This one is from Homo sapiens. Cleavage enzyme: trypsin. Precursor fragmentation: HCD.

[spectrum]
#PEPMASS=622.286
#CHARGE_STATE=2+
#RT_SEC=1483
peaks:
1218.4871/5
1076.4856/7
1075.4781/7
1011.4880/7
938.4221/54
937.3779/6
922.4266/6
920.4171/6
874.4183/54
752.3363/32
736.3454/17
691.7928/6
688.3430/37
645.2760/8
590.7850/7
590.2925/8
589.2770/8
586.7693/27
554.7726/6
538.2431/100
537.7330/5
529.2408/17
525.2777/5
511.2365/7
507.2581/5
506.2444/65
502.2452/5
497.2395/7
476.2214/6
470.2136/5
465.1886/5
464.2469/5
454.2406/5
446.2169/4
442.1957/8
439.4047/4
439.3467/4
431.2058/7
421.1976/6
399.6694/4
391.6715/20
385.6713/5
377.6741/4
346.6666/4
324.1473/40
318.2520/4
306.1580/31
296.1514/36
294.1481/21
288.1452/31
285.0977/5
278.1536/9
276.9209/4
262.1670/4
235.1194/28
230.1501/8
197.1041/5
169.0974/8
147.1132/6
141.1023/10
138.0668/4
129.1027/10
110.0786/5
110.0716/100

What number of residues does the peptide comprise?
10 residues.

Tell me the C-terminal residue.
That is lysine (K).

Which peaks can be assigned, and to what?
y1 +K at 147.1132, y2 +M(+15.99) at 294.1481, y3 +H at 431.2058, y5 +AS at 589.2770, y6 +Y at 752.3363, y7 +W at 938.4221, y8 +H at 1075.4781, y8++ at 538.2431, y9++ +P at 586.7693, b2 +AP at 169.0974, b3 +H at 306.1580, y1-H2O at 129.1027, y2-CH4SO at 230.1501, y4-CH4SO at 454.2406, y5-CH4SO at 525.2777, y6-CH4SO at 688.3430, y7-CH4SO at 874.4183, y7-H2O at 920.4171, y8-CH4SO++ at 506.2444, y8-H2O++ at 529.2408, y9-CH4SO++ at 554.7726, b3-H2O at 288.1452, a2 at 141.1023, prec-CH4SO++ at 590.2925, int PH at 235.1194, int HW-CO at 296.1514, int HW at 324.1473, int PHW at 421.1976, immonium H at 110.0716, y8 isotope at 1076.4856

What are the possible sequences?
1. APHWYASHM(+15.99)K (0.99)

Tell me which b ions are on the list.
b2 and b3.

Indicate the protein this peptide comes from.
Prostaglandin E2 receptor EP3 subtype (PTGER3, P43115), residues 161 to 170.

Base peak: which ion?
m/z 110.0716 is identified as immonium H, representing the immonium ion of histidine.